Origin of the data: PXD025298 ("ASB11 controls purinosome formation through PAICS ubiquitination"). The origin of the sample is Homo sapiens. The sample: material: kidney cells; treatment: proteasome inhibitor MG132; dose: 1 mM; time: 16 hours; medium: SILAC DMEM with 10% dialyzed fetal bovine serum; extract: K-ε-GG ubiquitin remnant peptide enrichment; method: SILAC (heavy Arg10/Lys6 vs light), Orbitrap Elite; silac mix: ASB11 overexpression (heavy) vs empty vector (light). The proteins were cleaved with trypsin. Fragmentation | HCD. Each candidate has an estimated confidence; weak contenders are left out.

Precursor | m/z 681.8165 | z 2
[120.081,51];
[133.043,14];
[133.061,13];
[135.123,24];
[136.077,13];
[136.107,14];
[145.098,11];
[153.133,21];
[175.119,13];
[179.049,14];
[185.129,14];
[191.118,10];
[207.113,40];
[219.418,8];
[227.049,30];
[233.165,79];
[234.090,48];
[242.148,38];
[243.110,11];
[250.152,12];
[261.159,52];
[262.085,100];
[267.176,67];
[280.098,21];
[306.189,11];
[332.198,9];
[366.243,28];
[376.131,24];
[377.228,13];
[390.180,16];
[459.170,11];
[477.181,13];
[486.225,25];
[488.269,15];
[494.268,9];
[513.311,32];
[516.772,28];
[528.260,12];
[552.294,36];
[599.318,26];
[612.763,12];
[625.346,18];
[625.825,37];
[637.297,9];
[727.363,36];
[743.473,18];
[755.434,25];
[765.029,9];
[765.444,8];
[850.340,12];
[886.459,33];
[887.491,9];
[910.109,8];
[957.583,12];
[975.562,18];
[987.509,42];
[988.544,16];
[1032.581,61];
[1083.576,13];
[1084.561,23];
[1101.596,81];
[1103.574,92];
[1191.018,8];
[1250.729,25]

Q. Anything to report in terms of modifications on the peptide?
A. Yes. On the peptide: carbamidomethylation on C2 and a heavy SILAC label on K11.

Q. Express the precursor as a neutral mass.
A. The calculation (m/z − 1.00728) × 2 returns 1361.618 Da.

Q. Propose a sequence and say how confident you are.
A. TC[Carbamidomethyl]NTMNQFVNK[Label:13C(6)]
Est. probability: 99%

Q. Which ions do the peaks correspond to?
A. 120.081 [imm(F)], 133.043 [imm(C(cam))], 135.123 [y1-H2O], 136.107 [y1-NH3], 153.133 [y1], 234.090 [a2], 250.152 [y2-NH3], 262.085 [b2], 267.176 [y2], 366.243 [y3], 376.131 [b3], 390.180 [internal NQF], 459.170 [b4-H2O], 477.181 [b4], 494.268 [y8^2], 513.311 [y4], 755.434 [y6], 850.340 [b7], 886.459 [y7], 987.509 [y8], 1083.576 [y9-H2O], 1084.561 [y9-NH3]

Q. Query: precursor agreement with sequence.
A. The theoretical value, m/z 681.8154, yields a relative error of +1.5 ppm.

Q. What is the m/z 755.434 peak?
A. m/z 755.434 corresponds to y6, i.e. the last 6 residues (NQFVNK), charge 1+.

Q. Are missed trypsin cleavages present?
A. Missed sites: 0.

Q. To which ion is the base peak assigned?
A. Peak m/z 262.085 -> b2: the first 2 residues (TC), charge 1+.